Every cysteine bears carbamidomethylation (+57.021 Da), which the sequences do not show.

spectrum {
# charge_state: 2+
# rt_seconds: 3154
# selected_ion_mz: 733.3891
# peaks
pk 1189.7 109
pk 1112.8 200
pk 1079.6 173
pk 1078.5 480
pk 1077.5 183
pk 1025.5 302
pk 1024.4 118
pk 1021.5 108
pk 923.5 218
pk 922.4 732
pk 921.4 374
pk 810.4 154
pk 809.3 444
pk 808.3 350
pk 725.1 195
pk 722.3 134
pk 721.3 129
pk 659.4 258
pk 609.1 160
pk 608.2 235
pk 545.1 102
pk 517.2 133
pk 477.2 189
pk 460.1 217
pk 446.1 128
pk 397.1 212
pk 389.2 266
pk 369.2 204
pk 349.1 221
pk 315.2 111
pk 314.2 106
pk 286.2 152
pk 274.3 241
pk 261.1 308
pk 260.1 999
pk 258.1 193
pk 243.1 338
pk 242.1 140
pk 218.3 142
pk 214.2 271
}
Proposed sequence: QILSPYIFDDVR
Est. probability: 60%
Next best: none found
Observed mass: 1464.764 Da
Peak assignments:
ion	m/z
a2+	214.2
b2+	242.1
y2+	274.3
y3+	389.2
y8+	1024.4
b9+	1077.5

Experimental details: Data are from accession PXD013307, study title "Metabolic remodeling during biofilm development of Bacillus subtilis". The sample under study is from Bacillus subtilis subsp. subtilis NCIB 3610 = ATCC 6051 = DSM 10. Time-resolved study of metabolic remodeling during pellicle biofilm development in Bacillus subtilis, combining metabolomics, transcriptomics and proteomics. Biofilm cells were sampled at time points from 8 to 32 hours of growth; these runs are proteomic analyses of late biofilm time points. The sample: strain: NCIB 3610; material: pellicle biofilm cells; time: 28 h. The proteins underwent trypsin digestion. Fragmentation used: HCD. Fragment masses are of low resolution, good to about 0.5 m/z.